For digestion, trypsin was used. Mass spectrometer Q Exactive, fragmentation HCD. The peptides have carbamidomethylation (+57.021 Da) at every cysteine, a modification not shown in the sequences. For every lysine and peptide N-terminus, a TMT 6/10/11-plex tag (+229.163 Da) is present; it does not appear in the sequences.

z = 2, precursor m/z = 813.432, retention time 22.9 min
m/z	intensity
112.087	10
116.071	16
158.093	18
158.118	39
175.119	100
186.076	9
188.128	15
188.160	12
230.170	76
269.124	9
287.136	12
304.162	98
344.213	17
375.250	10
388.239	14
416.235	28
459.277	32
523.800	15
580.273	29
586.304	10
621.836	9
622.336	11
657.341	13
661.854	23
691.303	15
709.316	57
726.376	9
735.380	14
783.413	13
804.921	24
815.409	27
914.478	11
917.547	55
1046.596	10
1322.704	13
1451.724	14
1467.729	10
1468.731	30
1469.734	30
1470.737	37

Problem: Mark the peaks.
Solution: 175.12 = y1, 304.16 = y2, 580.27 = y4, 709.32 = y5, 344.21 = b1, 917.55 = b4, 459.28 = b4²⁺, 1046.60 = b5, 523.80 = b5²⁺, 1322.70 = b7, 661.85 = b7²⁺, 726.38 = b8²⁺, 158.09 = y1-NH3, 287.14 = y2-NH3, 691.30 = y5-H2O, 804.92 = precursor-NH3²⁺, 112.09 = Imm-R-NH3, 230.17 = tag ion

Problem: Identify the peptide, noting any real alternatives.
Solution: NTKDEFEER
Reliability: very high

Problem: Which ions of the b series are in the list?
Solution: b1, b4, b5, b7 and b8.